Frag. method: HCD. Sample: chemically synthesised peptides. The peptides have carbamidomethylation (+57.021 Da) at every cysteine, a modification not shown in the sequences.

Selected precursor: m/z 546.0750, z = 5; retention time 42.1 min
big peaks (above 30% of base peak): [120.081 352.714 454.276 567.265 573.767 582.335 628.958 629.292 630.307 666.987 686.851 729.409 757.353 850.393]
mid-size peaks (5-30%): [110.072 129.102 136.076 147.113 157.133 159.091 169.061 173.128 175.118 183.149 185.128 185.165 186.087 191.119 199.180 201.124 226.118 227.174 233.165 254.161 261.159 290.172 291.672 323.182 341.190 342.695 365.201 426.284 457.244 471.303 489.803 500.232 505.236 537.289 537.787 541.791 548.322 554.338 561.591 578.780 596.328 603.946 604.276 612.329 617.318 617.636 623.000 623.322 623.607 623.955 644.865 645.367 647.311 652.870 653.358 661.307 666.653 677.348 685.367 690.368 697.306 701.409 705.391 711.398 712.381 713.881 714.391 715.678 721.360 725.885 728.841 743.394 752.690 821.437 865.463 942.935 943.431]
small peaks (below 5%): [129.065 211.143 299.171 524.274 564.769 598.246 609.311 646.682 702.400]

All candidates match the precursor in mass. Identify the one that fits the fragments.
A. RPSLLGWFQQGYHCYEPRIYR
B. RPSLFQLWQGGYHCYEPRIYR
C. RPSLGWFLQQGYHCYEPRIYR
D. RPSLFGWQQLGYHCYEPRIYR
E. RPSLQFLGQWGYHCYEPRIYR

RPSLQFLGQWGYHCYEPRIYR, option E. Compare the matched b and y ions: 11 for A, 16 for B, 11 for C, 11 for D and 21 for E.

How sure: 99%
Identified fragments: 629.292 y14 3+ isotope | 628.958 y14 3+ | 757.353 y11 2+ | 120.081 Imm-F | 582.335 b5 | 850.393 y12 2+ | 729.409 b6 | 666.987 y15 3+ isotope | 567.265 y12 3+ | 352.714 y5 2+ | 454.276 b4 | 666.653 y15 3+ | 943.431 y14 2+ isotope | 715.678 y16 3+ | 647.311 y9 2+ | 728.841 y10 2+ | 233.165 int FL-CO | 942.935 y14 2+ | 701.409 a6 | 341.190 b3 | 254.161 b2 | 186.087 int GQ | 159.091 Imm-W | 712.381 b6-NH3 | 426.284 a4 | 261.159 int FL | 173.128 int SL-CO | 291.672 b5 2+ | 201.124 int SL | 578.780 y8 2+ | 365.201 b6 2+ | 136.076 Imm-Y | 505.236 y11 3+ | 110.072 Imm-H | 711.398 b6-H2O | 175.118 y1 | 554.338 a5 | 323.182 b3-H2O | 299.171 int LGQ | 524.274 b13 3+